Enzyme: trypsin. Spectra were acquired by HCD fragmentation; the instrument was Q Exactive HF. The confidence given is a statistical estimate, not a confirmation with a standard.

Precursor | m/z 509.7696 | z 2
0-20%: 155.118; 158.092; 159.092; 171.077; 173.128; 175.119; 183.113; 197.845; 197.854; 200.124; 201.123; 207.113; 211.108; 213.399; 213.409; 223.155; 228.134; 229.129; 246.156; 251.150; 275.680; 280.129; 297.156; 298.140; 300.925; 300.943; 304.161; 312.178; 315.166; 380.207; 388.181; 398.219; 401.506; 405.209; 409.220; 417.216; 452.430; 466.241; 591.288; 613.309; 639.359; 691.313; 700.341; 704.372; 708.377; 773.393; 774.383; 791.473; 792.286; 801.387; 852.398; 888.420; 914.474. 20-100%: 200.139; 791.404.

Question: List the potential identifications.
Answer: {"NISLWTER": "99%"}

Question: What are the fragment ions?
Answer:
mz,ion
158.092,y1-NH3
159.092,immonium W
173.128,internal IS-CO
175.119,y1
183.113,internal IS-H2O
200.139,a2
201.123,internal IS
211.108,b2-NH3
228.134,b2
297.156,b3-H2O
298.140,b3-NH3
304.161,y2
315.166,b3
388.181,y3-NH3
405.209,y3
591.288,y4
704.372,y5
773.393,y6-H2O
774.383,y6-NH3
791.404,y6